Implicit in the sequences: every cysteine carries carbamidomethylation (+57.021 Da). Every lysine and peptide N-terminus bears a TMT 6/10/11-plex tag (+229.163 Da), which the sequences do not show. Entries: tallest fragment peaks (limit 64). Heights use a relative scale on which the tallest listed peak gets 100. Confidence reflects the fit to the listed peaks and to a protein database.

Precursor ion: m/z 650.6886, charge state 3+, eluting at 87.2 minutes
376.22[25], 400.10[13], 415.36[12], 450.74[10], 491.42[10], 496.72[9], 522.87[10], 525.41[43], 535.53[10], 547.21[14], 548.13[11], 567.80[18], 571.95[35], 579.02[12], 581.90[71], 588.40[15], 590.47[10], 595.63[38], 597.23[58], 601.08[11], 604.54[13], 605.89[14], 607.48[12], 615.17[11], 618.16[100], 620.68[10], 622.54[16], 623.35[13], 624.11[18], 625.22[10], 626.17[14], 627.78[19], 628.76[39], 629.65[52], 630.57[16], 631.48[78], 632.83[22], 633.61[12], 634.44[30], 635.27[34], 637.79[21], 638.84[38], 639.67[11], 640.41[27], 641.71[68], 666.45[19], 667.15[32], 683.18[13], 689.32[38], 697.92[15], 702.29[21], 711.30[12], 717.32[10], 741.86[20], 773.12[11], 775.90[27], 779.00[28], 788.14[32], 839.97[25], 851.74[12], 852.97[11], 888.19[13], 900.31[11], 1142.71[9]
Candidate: SHYVLYGLVAAM[+15.9949]QPR - 99%
Precursor error: +2.2 ppm
Matched intensity: 34%
Bond coverage: 9 of 14
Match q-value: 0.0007
From protein: 26S proteasome non-ATPase regulatory subunit 2 (PSMD2, Q13200)
Taxon: Homo sapiens
Neutral mass: 1949.044 Da
Stretches of unproven order: S1-L5, P14-R15
Interpreted peaks:
400.10: y3
547.21: y4
618.16: y5
689.32: y6
788.14: y7
415.36: b5²⁺
496.72: b6²⁺
525.41: b7²⁺
581.90: b8²⁺
631.48: b9²⁺
702.29: b11²⁺
775.90: b12²⁺
839.97: b13²⁺
667.15: y12²⁺ or b10²⁺

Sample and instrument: The biological material was derived from Homo sapiens. Sample details: material: cells; health: high grade serous ovarian cancer; extract: acetyl-lysine peptide enrichment (acetylome); multiplexed conditions: cell line pairs (platinum-sensitive and resistant), carboplatin 8 h, 24 h or vehicle, plus bridge channel. Peptides were produced with trypsin as the protease. How were the spectra acquired? On Orbitrap Fusion, using CID. Fragment m/z values are accurate only to about 0.5.